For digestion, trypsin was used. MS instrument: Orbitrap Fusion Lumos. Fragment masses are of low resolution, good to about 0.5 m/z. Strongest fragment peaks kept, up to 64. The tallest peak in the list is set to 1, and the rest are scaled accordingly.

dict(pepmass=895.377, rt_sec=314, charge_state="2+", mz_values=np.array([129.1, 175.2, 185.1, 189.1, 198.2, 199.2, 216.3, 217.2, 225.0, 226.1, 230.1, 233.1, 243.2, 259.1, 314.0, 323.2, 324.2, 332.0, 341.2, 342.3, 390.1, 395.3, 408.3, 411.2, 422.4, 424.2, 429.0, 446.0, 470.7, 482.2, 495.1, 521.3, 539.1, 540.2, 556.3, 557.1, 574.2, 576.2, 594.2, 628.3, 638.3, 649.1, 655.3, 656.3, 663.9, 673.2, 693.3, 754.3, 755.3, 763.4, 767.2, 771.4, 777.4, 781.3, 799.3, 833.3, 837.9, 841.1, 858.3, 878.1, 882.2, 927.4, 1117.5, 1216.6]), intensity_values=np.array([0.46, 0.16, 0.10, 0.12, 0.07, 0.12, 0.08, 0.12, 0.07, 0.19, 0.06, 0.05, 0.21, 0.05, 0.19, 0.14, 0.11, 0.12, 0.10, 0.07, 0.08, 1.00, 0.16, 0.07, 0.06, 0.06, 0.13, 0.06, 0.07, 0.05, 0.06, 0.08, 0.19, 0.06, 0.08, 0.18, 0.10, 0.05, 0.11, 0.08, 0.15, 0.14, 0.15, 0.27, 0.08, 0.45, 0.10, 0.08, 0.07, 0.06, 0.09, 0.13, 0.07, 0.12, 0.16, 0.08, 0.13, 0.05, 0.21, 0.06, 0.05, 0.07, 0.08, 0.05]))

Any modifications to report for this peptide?
Yes, modified as follows: carbamidomethylation on C8 and carbamidomethylation on C10.

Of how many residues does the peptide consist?
Length: 15 residues.

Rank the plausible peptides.
DTDNKVVC[+57.0215]SC[+57.0215]TDGYR (99%)

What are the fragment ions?
175.2 y1+, 189.1 a2+, 199.2 b2-H2O+, 217.2 b2+, 395.3 y3+, 556.3 b5-H2O+, 557.1 b5-NH3+, 574.2 b5+, 655.3 b6-H2O+, 656.3 b6-NH3+, 663.9 y11-H2O++, 673.2 y11++ or b6+, 771.4 y6+, 837.9 y14++, 858.3 y7+, 1117.5 y9+, 1216.6 y10+

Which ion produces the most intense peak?
Peak m/z 395.3 -> y3+: the last 3 residues (GYR), charge 1+.

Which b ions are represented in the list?
b2 and b5.

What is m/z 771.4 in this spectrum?
For m/z 771.4, the assignment is y6+: the last 6 residues (CTDGYR), charge 1+.